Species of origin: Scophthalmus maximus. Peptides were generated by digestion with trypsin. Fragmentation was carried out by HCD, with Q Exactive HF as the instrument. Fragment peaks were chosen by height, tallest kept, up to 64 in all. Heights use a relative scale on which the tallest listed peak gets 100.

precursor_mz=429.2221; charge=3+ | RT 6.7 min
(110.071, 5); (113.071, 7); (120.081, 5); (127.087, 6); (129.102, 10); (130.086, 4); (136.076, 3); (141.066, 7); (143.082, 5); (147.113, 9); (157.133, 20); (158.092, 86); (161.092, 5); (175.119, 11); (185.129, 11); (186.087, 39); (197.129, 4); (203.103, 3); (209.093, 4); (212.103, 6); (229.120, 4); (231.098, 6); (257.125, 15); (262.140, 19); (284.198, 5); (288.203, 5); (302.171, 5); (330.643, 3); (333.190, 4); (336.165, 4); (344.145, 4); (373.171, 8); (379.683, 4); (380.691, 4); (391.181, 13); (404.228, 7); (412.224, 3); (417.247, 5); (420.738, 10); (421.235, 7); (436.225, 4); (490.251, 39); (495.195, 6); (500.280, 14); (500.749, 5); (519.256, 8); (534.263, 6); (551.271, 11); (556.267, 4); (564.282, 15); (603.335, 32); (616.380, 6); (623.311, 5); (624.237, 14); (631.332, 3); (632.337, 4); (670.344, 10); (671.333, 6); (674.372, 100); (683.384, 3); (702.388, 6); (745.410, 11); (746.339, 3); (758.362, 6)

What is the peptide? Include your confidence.
ALTELSHGSNTR
Confidence: 99%

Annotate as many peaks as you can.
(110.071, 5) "imm(H)"; (113.071, 7) "?"; (120.081, 5) "?"; (127.087, 6) "?"; (129.102, 10) "?"; (130.086, 4) "?"; (136.076, 3) "?"; (141.066, 7) "?"; (143.082, 5) "?"; (147.113, 9) "?"; (157.133, 20) "a2"; (158.092, 86) "y1-17"; (161.092, 5) "?"; (175.119, 11) "y1"; (185.129, 11) "b2"; (186.087, 39) "?"; (197.129, 4) "?"; (203.103, 3) "?"; (209.093, 4) "?"; (212.103, 6) "?"; (229.120, 4) "?"; (231.098, 6) "?"; (257.125, 15) "?"; (262.140, 19) "?"; (284.198, 5) "?"; (288.203, 5) "?"; (302.171, 5) "?"; (330.643, 3) "?"; (333.190, 4) "?"; (336.165, 4) "y6^2"; (344.145, 4) "?"; (373.171, 8) "?"; (379.683, 4) "y7^2"; (380.691, 4) "?"; (391.181, 13) "?"; (404.228, 7) "?"; (412.224, 3) "?"; (417.247, 5) "?"; (420.738, 10) "?"; (421.235, 7) "?"; (436.225, 4) "y8^2"; (490.251, 39) "?"; (495.195, 6) "?"; (500.280, 14) "?"; (500.749, 5) "y9^2"; (519.256, 8) "?"; (534.263, 6) "y5"; (551.271, 11) "y10^2"; (556.267, 4) "b11^2"; (564.282, 15) "?"; (603.335, 32) "?"; (616.380, 6) "?"; (623.311, 5) "?"; (624.237, 14) "?"; (631.332, 3) "?"; (632.337, 4) "?"; (670.344, 10) "?"; (671.333, 6) "y6"; (674.372, 100) "?"; (683.384, 3) "?"; (702.388, 6) "?"; (745.410, 11) "?"; (746.339, 3) "?"; (758.362, 6) "y7"

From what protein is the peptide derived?
Acyl-coenzyme A oxidase (F2P81_002155, A0A6A4TDG2), residues 149 to 160 (shared; other genes: 2).